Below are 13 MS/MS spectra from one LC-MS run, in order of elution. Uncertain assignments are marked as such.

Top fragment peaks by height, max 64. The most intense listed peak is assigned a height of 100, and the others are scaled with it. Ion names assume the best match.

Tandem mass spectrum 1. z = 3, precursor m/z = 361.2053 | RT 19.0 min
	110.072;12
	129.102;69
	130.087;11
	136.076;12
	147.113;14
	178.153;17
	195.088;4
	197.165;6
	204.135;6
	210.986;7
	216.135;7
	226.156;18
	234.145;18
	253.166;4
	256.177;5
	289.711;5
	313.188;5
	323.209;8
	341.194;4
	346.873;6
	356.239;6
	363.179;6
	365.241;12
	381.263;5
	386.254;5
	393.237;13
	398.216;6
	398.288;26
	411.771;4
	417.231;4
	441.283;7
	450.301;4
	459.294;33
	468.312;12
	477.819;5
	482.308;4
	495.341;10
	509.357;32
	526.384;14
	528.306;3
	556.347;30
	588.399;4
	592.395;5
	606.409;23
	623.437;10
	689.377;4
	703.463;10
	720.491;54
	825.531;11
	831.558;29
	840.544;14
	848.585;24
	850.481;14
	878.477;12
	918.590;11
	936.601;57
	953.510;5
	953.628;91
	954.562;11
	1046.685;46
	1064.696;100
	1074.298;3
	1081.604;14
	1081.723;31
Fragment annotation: 147.113 y1 +K, 204.135 y2 +G, 341.194 y3 +H, 398.216 y4 +G, 689.377 y6 +YK, 256.177 b2 +RV, 393.237 b3 +H, 878.477 b7, 129.102 y1-H2O, 130.087 y1-NH3, 365.241 a3, 850.481 a7, 1081.604 precursor, 110.072 imm(H), 136.076 imm(Y)
Interpretation: RVHYKGHGK
Probability correct: 0.90
Probably co-isolated: KIRKPPKSK (3+), giving 234.145 y2, 398.288 b3, 459.294 y4, 526.384 b4, 556.347 y5, 623.437 b5, 720.491 b6, 840.544 y7, 848.585 b7, 953.628 y8

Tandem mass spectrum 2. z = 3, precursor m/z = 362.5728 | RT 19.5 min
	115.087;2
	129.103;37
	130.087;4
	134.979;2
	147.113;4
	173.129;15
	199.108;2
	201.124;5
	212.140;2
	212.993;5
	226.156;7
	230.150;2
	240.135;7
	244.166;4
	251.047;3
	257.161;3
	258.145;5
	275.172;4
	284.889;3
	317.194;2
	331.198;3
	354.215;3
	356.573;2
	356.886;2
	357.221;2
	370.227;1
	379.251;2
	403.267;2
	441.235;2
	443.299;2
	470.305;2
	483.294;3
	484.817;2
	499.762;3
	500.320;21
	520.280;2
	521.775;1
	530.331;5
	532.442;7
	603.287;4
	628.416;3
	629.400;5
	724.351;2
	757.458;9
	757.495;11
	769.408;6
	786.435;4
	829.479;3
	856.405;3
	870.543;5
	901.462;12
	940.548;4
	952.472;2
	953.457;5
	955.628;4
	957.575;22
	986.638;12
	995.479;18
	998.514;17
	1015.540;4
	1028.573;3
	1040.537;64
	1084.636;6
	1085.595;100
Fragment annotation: 147.113 y1 +K, 244.166 y2 +P, 331.198 y3 +S, 230.150 y4(2+) +K, 530.331 y5 +A, 629.400 y6 +V, 757.495 y7 +K, 379.251 y7(2+), 443.299 y8(2+) +K, 986.638 y9 +T, 201.124 b2 +VT, 470.305 b9(2+), 129.103 y1-H2O, 130.087 y1-NH3, 226.156 y2-H2O, 484.817 y9-H2O(2+), 173.129 a2, 356.573 precursor-H2O(3+)
Interpretation: VTKKVAKSPK
Probability correct: 0.99

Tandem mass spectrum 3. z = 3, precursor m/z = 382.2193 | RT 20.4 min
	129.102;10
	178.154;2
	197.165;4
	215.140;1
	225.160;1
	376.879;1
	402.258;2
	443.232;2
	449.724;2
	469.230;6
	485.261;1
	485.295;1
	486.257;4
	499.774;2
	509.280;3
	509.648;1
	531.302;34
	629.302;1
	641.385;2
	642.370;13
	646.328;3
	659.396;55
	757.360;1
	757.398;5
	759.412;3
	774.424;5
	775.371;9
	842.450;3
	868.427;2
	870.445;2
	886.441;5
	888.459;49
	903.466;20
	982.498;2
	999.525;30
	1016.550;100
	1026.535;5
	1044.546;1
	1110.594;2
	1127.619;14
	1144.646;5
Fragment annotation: 659.396 y5, 774.424 y6 +D, 903.466 y7 +E, 1016.550 y8 +L, 486.257 b4, 499.774 b8(2+), 129.102 y1-H2O, 641.385 y5-H2O, 642.370 y5-NH3, 757.398 y6-NH3, 886.441 y7-NH3, 443.232 y7-H2O(2+), 999.525 y8-NH3, 225.160 b2-NH3, 469.230 b4-NH3, 1144.646 precursor
Interpretation: KLEDARREK
Probability correct: 0.99

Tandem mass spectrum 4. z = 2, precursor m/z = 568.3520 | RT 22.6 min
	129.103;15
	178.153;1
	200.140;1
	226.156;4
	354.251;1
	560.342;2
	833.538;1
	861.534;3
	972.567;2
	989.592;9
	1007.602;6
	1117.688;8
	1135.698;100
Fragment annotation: 861.534 b7, 989.592 b8 +Q, 129.103 y1-H2O, 972.567 b8-NH3, 833.538 a7, 1135.698 precursor
Interpretation: RTKFKSLQK
Probability correct: 0.90

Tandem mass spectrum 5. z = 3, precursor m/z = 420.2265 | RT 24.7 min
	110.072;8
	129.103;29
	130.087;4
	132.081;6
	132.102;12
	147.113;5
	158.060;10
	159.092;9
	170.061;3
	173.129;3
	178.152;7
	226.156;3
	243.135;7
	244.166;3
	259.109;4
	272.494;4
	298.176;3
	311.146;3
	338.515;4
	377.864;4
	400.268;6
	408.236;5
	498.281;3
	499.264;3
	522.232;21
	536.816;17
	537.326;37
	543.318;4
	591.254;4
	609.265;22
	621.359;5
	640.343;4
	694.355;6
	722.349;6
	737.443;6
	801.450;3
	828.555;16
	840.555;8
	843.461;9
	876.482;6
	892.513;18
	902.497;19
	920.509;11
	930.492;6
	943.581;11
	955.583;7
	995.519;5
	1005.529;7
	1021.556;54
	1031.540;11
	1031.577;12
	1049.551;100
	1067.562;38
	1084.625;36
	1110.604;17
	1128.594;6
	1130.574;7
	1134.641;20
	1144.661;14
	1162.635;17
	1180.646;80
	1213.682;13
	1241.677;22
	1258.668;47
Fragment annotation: 147.113 y1 +K, 244.166 y2 +P, 400.268 y3 +R, 537.326 y4 +H, 737.443 y6 +SL, 522.232 b4, 609.265 b5 +S, 722.349 b6 +L, 129.103 y1-H2O, 130.087 y1-NH3, 226.156 y2-H2O, 499.264 y8-H2O(2+), 591.254 b5-H2O, 694.355 a6, 1258.668 precursor, 110.072 imm(H)
Interpretation: RSYDSLHRPK
Probability correct: 0.90

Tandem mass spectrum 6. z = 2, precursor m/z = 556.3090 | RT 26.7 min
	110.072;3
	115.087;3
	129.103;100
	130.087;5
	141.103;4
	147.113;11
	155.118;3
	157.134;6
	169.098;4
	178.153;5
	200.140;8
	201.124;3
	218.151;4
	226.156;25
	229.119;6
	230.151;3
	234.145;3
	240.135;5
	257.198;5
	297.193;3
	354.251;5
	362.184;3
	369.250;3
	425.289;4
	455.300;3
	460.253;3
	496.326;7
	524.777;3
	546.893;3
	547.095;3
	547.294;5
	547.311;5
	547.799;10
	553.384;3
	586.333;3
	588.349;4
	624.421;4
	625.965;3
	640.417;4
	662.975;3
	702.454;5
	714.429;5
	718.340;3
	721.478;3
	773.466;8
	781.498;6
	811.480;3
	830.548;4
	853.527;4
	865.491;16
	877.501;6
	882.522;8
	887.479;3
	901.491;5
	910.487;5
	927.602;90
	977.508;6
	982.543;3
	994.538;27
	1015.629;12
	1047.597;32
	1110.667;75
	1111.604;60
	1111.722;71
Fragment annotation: 865.491 b7, 994.538 b8 +E, 229.119 y2-H2O, 240.135 b2-H2O, 977.508 b8-NH3, 230.151 a2, 547.311 precursor-H2O(2+), 547.799 precursor-NH3(2+), 1111.604 precursor, 110.072 imm(H)
Interpretation: KEKHQTLEV
Probability correct: 0.70

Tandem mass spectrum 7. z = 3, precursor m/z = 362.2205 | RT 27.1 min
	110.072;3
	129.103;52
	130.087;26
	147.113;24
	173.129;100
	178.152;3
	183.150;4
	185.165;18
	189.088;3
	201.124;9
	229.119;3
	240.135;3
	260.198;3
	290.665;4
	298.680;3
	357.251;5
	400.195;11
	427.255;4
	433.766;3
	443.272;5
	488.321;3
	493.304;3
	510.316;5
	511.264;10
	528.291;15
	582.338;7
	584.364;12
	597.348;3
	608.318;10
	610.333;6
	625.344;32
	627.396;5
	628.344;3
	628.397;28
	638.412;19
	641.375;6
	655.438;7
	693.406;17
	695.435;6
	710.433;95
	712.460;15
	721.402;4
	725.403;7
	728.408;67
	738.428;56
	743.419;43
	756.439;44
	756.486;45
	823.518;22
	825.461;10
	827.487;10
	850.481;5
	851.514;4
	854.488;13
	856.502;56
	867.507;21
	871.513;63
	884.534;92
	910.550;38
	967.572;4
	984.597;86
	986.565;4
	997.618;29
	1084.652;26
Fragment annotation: 147.113 y1 +K, 260.198 y2 +L, 357.251 y3 +P, 627.396 y5 +RN, 756.439 y6 +E, 884.534 y7 +K, 997.618 y8 +L, 201.124 b2 +SL, 728.408 b6, 825.461 b7 +P, 129.103 y1-H2O, 130.087 y1-NH3, 738.428 y6-H2O, 867.507 y7-NH3, 433.766 y7-H2O(2+), 298.680 b5-H2O(2+), 173.129 a2, 1084.652 precursor, 400.195 internal ERN, 528.291 internal KERN
Interpretation: SLKERNPLK
Probability correct: 0.99

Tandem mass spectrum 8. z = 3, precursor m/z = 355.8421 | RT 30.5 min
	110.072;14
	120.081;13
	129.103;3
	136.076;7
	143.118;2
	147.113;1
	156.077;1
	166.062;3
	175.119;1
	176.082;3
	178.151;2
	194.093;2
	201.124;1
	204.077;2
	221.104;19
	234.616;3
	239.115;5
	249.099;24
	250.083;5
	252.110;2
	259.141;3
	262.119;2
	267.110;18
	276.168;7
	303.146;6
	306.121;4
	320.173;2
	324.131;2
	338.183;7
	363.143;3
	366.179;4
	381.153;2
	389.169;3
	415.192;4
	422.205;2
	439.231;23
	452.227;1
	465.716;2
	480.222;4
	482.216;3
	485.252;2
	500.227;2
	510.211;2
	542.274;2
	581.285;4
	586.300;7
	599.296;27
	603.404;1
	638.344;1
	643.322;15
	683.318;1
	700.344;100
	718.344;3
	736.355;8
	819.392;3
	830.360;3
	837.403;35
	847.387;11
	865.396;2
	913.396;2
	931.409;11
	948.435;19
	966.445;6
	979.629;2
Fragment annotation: 276.168 y2 +RT, 439.231 y3 +Y, 586.300 y4 +F, 643.322 y5 +G, 700.344 y6 +G, 837.403 y7 +H, 966.445 y8 +E, 366.179 b3 +VEH, 480.222 b5 +GG, 259.141 y2-NH3, 422.205 y3-NH3, 683.318 y6-NH3, 819.392 y7-H2O, 948.435 y8-H2O, 201.124 a2, 338.183 a3, 452.227 a5, 239.115 internal EH-CO, 249.099 internal EH-H2O, 252.110 internal HGG, 262.119 internal GGF, 267.110 internal EH, 306.121 internal EHG-H2O, 320.173 internal YR, 324.131 internal EHG, 381.153 internal EHGG, 110.072 imm(H), 120.081 imm(F), 136.076 imm(Y)
Interpretation: VEHGGFYRT
Probability correct: 0.99

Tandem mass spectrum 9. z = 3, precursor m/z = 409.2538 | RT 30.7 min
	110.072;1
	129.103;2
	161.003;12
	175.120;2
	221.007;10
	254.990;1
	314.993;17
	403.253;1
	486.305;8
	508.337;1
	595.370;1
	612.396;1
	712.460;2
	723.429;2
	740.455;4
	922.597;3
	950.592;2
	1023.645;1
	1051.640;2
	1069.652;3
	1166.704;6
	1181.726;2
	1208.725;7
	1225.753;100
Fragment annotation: 175.120 y1 +R, 486.305 y4 +PLT, 1069.652 y9, 612.396 b5, 740.455 b6 +Q, 950.592 b8 +PL, 1051.640 b9 +T, 508.337 b4-NH3, 595.370 b5-NH3, 723.429 b6-NH3, 712.460 a6, 922.597 a8, 1023.645 a9, 403.253 precursor-H2O(3+), 1225.753 precursor
Interpretation: RIRVSQPLTR
Probability correct: 0.90

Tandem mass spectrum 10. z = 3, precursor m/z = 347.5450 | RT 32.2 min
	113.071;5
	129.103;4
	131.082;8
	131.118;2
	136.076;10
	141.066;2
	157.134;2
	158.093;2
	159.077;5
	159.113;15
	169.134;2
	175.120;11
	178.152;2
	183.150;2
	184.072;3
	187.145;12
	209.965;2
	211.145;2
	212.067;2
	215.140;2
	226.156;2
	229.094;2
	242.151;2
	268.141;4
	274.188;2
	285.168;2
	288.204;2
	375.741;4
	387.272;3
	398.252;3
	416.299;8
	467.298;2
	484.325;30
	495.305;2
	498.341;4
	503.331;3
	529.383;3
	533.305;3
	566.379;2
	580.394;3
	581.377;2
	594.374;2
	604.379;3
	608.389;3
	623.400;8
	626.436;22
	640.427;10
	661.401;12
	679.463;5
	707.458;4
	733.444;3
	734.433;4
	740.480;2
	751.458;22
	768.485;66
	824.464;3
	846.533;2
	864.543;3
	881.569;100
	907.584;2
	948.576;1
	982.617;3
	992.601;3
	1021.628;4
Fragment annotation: 416.299 y3 +LRK, 529.383 y4 +I, 626.436 y5 +P, 740.480 y6 +N, 129.103 y1-H2O, 159.113 a2
Interpretation: SVNNPILRK
Probability correct: 0.90

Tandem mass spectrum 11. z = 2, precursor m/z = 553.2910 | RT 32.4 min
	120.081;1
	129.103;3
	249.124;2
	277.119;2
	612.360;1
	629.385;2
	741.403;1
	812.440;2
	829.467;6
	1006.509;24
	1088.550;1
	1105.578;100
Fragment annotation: 629.385 y6, 829.467 y8 +AE, 277.119 b2 +FE, 612.360 y6-NH3, 741.403 y7-NH3, 812.440 y8-NH3, 249.124 a2, 1105.578 precursor, 120.081 imm(F)
Interpretation: FEAEAAGRRV
Probability correct: 0.60

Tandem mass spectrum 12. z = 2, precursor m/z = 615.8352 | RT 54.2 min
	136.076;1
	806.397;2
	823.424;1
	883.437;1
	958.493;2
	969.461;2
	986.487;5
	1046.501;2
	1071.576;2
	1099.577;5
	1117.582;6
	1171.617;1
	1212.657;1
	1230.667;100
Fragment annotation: 823.424 b6, 986.487 b7 +Y, 1099.577 b8 +L, 806.397 b6-NH3, 969.461 b7-NH3, 958.493 a7, 1071.576 a8, 1230.667 precursor, 136.076 imm(Y)
Interpretation: RRPSYYYLL
Probability correct: 0.90

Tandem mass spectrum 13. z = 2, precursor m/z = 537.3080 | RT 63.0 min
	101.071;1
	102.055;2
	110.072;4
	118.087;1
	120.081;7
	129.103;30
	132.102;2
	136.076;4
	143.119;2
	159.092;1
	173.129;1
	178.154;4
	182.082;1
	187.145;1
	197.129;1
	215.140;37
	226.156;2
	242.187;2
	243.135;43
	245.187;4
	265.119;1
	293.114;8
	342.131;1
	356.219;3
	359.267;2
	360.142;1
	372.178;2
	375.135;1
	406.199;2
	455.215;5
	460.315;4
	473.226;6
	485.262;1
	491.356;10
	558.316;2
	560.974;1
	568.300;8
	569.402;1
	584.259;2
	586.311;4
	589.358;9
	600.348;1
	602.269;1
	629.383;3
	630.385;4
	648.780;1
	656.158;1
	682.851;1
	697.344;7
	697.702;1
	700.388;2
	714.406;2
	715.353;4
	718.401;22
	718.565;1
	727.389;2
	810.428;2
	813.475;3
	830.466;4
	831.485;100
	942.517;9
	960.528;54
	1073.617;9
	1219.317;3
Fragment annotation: 118.087 y1 +V, 359.267 y3 +IK, 460.315 y4 +T, 589.358 y5 +E, 718.401 y6 +E, 831.485 y7 +L, 960.528 y8 +E, 243.135 b2 +IE, 356.219 b3 +L, 485.262 b4 +E, 715.353 b6 +ET, 700.388 y6-H2O, 813.475 y7-H2O, 942.517 y8-H2O, 697.344 b6-H2O, 810.428 b7-H2O, 215.140 a2, 1073.617 precursor, 242.187 internal IK, 342.131 internal EET-H2O, 360.142 internal EET, 372.178 internal ELE, 473.226 internal LEET, 102.055 imm(E)
Interpretation: IELEETIKV
Probability correct: 0.99

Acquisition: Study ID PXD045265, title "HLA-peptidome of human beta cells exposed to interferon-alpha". The biological material was derived from Homo sapiens. Note that the peptides were measured with no protease digestion. MS/MS acquired on Q Exactive HF.